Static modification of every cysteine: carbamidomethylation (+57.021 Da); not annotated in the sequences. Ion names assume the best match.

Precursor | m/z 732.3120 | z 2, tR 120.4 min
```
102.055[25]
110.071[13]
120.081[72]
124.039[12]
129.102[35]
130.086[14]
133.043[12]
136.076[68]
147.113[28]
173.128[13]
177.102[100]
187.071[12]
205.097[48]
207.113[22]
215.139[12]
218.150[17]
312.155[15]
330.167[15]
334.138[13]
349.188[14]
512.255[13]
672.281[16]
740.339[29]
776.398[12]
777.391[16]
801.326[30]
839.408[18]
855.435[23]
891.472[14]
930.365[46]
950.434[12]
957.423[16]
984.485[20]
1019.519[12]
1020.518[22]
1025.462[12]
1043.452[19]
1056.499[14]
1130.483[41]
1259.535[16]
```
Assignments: 147.113 (y1 +K) | 218.150 (y2 +A) | 349.188 (y3 +M) | 512.255 (y4 +Y) | 672.281 (y5 +C) | 801.326 (y6 +E) | 930.365 (y7 +E) | 1043.452 (y8 +L) | 1130.483 (y9 +S) | 1259.535 (y10 +E) | 205.097 (b2 +GF) | 334.138 (b3 +E) | 129.102 (y1-H2O) | 130.086 (y1-NH3) | 177.102 (a2) | 312.155 (int. ESL-H2O) | 330.167 (int. ESL) | 102.055 (imm E) | 120.081 (imm F) | 133.043 (imm C(cam)) | 136.076 (imm Y)
Proposed sequence: GFESLEECYMAK (firm)
Molecular formula: C63H94N14O22S2
Monoisotopic mass: 1462.6109 Da
Cleavages seen: 10 of 11
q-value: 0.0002
Protein: Dihydrolipoyllysine-residue acetyltransferase component of pyruvate dehydrogenase complex, mitochondrial (DLAT, P10515)
Location: 136-147
Species: Homo sapiens
Precursor neutral mass: 1462.609 Da
Termini: one end was not made by the enzyme
Order not shown by the fragments: G1-F2

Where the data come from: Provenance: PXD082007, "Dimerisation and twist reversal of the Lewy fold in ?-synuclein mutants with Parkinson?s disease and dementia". The sample under study is from Homo sapiens. Recorded for this sample: material: brain; extract: sarkosyl-insoluble fraction; method: label-free LC-MS/MS, Q Exactive Plus. Protease for the digest: trypsin. How were the ions fragmented? By HCD.